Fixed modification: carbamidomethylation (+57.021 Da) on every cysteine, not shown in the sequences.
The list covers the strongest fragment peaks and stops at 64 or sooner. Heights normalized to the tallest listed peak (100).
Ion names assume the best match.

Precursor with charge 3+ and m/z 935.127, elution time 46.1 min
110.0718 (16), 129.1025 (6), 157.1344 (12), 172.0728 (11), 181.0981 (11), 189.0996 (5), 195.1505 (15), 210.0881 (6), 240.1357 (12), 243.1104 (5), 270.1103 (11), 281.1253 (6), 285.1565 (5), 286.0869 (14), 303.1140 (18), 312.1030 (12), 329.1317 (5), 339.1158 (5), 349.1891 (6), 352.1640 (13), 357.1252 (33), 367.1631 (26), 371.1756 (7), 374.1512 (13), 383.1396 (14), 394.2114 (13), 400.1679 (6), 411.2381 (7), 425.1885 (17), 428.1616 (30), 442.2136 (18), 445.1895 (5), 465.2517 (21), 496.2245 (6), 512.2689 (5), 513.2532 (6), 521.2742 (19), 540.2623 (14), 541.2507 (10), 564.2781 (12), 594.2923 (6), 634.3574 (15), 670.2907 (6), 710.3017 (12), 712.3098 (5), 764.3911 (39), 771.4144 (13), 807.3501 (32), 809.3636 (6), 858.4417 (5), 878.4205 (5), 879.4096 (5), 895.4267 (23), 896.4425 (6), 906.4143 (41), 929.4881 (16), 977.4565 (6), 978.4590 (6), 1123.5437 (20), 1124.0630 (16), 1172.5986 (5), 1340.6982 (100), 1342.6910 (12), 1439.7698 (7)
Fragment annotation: 110.0718 imm(H), 157.1344 a2, 270.1103 PGD internal, 285.1565 LNG internal, 303.1140 NGM internal, 367.1631 PPGD internal, 374.1512 NGMA internal, 465.2517 y9++, 521.2742 y5, 540.2623 b6-H2O, 541.2507 b6-NH3, 634.3574 y6, 771.4144 y7, 858.4417 y8, 879.4096 b19-H2O++, 906.4143 b10-H2O, 929.4881 y9, 1123.5437 y23++, 1172.5986 y12, 1340.6982 y14, 1439.7698 y15
Rank 1: ALNGMAPPGDTAMHVPAGSVASHLGTTSR [highly likely, 90%]
Modifications: none; Chemical formula: C117H191N37O39S2; Theoretical neutral mass: 2802.3541 Da; Share of listed intensity explained: 44%; Backbone bonds with an ion: 9 of 28; Protein: Tumor necrosis factor ligand superfamily member 8 (TNFSF8, P32971); Residues: 8-36; Taxon: Homo sapiens; Stretches of unproven order: A1-A6, P7-H14, P16-A17, G18-V20, G25-R29

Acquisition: Material from Homo sapiens was analysed. For these spectra the fragmentation method was HCD.